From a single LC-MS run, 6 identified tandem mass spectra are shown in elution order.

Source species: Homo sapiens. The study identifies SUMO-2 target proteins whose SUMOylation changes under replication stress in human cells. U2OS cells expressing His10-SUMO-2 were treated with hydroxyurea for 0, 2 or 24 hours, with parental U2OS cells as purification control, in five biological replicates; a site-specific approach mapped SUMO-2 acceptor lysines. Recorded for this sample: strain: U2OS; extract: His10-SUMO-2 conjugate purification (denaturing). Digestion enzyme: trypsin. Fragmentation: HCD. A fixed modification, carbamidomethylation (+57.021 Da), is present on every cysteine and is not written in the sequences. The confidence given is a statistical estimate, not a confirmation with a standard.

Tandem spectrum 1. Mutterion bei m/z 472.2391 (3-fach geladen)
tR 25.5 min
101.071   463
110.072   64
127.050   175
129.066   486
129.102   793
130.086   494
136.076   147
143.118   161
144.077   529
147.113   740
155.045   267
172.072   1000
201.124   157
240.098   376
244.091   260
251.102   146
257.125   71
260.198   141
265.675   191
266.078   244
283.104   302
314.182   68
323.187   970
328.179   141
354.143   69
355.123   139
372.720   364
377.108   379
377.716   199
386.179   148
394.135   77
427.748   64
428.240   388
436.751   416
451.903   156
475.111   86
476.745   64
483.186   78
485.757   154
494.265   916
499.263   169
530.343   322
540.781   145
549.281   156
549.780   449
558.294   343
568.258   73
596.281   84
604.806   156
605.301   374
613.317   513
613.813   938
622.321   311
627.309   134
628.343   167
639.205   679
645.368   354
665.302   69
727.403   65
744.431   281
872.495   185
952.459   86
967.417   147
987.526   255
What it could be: {"[+43.0058]-QQQDQVDRNIK": 0.99}
Mass error: -0.4 ppm; Protein match: Non-POU domain-containing octamer-binding protein (NONO, Q15233); Residues: 280-290; Protein's organism: Homo sapiens
Fragment ions: 172.07 = b1 | 323.19 = y5++ | 613.81 = y10-NH3++ | 494.27 = y8++ | 129.10 = y1-H2O | 147.11 = y1 | 144.08 = a1 | 613.32 = y10-H2O++ | 130.09 = y1-NH3 | 101.07 = imm Q | 549.78 = y9-NH3++ | 436.75 = y7++ | 428.24 = y7-NH3++ | 372.72 = y6++ | 645.37 = y5 | 558.29 = y9++ | 530.34 = y4 | 622.32 = y10++ | 283.10 = b2-NH3 | 744.43 = y6 | 244.09 = QD internal | 987.53 = y8 | 265.68 = y4++ | 872.50 = y7 | 499.26 = QVDR internal | 628.34 = y5-NH3 | 549.28 = y9-H2O++ | 485.76 = y8-NH3++ | 386.18 = DRN internal | 260.20 = y2 | 257.13 = QQ internal | 314.18 = y5-H2O++ | 727.40 = y6-NH3 | 427.75 = y7-H2O++

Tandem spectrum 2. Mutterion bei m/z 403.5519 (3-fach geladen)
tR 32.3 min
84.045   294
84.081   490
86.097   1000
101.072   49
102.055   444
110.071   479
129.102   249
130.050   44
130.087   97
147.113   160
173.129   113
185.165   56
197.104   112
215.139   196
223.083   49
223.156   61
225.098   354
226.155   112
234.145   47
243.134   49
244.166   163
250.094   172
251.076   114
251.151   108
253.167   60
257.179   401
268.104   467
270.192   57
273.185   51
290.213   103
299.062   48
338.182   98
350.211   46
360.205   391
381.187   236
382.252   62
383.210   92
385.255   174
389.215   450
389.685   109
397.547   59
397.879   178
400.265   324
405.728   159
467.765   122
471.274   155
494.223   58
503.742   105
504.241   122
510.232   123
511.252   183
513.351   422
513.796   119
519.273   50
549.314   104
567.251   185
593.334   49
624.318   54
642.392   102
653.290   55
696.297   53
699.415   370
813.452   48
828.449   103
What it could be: {"[+43.0058]-SHLEGELRPK": 0.99}
Mass error: +2.4 ppm; Protein match: Nuclear receptor corepressor 2 (NCOR2, Q9Y618); Residues: 2077-2086; Protein's organism: Homo sapiens
Fragment ions: 86.10 = imm L/I | 84.08 = imm K-NH3 | 110.07 = imm H | 268.10 = b2 | 102.06 = imm E | 513.35 = y4 | 257.18 = y4++ | 360.21 = y9+++ | 699.42 = y6 | 400.27 = y3 | 84.05 = imm E-H2O | 129.10 = y1-H2O | 381.19 = b3 | 215.14 = LE-CO internal | 567.25 = b5 | 397.88 = parent-NH3+++ | 250.09 = b2-H2O | 244.17 = y2 | 147.11 = y1 | 405.73 = y7-H2O++ | 471.27 = y8++ | 510.23 = b4 | 226.16 = y2-H2O | 251.15 = HL internal | 828.45 = y7 | 642.39 = y5 | 130.09 = y1-NH3 | 223.16 = HL-CO internal | 397.55 = parent-H2O+++ | 270.19 = LR internal | 696.30 = b6 | 243.13 = LE internal | 350.21 = y6++

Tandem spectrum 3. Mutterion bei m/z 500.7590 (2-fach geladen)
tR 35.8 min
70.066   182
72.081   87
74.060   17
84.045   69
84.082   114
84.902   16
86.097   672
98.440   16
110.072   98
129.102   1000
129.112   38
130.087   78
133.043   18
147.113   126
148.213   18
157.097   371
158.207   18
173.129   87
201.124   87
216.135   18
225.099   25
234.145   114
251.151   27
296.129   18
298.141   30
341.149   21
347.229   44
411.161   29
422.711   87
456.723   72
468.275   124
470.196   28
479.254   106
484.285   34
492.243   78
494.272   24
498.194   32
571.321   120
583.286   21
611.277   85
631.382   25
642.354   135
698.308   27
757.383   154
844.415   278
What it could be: {"[+43.0058]-LSDASHLSK": 0.99}
Mass error: +4.9 ppm; Protein match: Zinc finger protein 609 (ZNF609, O15014); Residues: 1101-1109; Protein's organism: Homo sapiens
Fragment ions: 129.10 = a1 | 86.10 = imm L/I | 157.10 = b1 | 844.42 = y8 | 757.38 = y7 | 642.35 = y6 | 147.11 = y1 | 571.32 = y5 | 84.08 = imm K-NH3 | 234.15 = y2 | 110.07 = imm H | 173.13 = LS-CO internal | 201.12 = LS internal | 422.71 = y8++ | 130.09 = y1-NH3 | 492.24 = parent-NH3++ | 347.23 = y3 | 484.29 = y4 | 411.16 = DASH internal | 251.15 = HL internal | 225.10 = SH internal | 341.15 = b3-H2O | 216.14 = a2

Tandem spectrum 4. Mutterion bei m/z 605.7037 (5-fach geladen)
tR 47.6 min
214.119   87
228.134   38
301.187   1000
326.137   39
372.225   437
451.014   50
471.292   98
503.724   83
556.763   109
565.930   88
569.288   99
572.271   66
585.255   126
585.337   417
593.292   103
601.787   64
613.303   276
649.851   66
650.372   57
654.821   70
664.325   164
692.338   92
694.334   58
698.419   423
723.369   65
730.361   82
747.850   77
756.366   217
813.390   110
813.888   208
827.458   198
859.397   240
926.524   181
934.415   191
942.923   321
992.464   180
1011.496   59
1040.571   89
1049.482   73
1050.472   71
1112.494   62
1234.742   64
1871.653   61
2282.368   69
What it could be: {"KNHKEEMSQLTGQNSGDVNVEINVAPGK via the M+1 peak": 0.90}
Protein match: Keratin, type I cytoskeletal 9 (KRT9, P35527); Residues: 290-317; Protein's organism: Homo sapiens
Fragment ions: 301.19 = y3 | 372.23 = y4 | 698.42 = y7 | 585.34 = y6 | 942.92 = b17++ | 613.30 = b10++ | 756.37 = b13++ | 813.89 = b14++ M+1 | 827.46 = y8 | 934.42 = b17-NH3++ | 926.52 = y9 | 992.46 = b18++ | 813.39 = b14++ | 556.76 = b9++ | 471.29 = y5 | 692.34 = b12++ | 1040.57 = y10 | 214.12 = VN internal | 747.85 = b13-NH3++ | 1049.48 = b19++ | 654.82 = b11-H2O++ | 228.13 = IN internal

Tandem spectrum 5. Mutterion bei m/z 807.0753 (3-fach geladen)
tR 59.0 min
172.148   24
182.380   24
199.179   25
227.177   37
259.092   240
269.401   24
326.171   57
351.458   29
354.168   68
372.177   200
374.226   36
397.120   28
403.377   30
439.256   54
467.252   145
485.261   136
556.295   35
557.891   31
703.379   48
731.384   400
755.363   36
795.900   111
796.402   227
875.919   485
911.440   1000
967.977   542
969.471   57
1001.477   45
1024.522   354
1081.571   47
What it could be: {"EEILLACEGGTGTCVRVTVQAR": 0.90}
Mass error: +1.9 ppm; Protein match: Adipose-secreted signaling protein (ADISSP, Q9GZN8); Residues: 118-139; Protein's organism: Homo sapiens
Fragment ions: 911.44 = y17++ | 967.98 = y18++ | 875.92 = y16++ | 731.38 = y14++ | 1024.52 = y19++ | 259.09 = b2 | 372.18 = b3 | 467.25 = b4-H2O | 485.26 = b4 | 795.90 = y15++ | 354.17 = b3-H2O | 227.18 = IL internal | 199.18 = IL-CO internal

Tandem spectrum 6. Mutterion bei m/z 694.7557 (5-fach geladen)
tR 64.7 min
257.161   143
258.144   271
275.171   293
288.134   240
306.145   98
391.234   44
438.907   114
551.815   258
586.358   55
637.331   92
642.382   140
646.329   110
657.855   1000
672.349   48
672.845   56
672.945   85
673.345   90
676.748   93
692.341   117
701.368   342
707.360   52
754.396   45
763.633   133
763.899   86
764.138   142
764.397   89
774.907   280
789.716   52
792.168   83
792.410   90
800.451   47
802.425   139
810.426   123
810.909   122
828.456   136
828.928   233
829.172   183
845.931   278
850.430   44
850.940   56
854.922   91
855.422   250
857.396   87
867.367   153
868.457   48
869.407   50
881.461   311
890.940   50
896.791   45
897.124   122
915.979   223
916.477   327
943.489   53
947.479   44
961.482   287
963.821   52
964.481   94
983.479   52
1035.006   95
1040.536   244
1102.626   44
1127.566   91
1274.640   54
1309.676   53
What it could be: {"ASFLYSLPHRHPVNAACFSPDGARLLTTDQK": 0.90}
Mass error: +1.7 ppm; Protein match: DNA damage-binding protein 2 (DDB2, Q92466); Residues: 279-309; Protein's organism: Homo sapiens
Fragment ions: 657.86 = y12++ | 701.37 = y13++ | 881.46 = b16++ | 275.17 = y2 | 961.48 = b17++ | 774.91 = y14++ | 258.14 = y2-NH3 | 551.82 = y10++ | 288.13 = b3-H2O | 257.16 = y2-H2O | 810.43 = b14++ | 897.12 = y24+++ M+1 | 438.91 = y12+++ | 646.33 = b11-H2O++ | 306.15 = b3 | 1035.01 = b18++ | 854.92 = y15++ | 764.40 = b7-H2O | 1309.68 = b11 | 800.45 = y7-H2O | 896.79 = y24+++ | 1102.63 = y10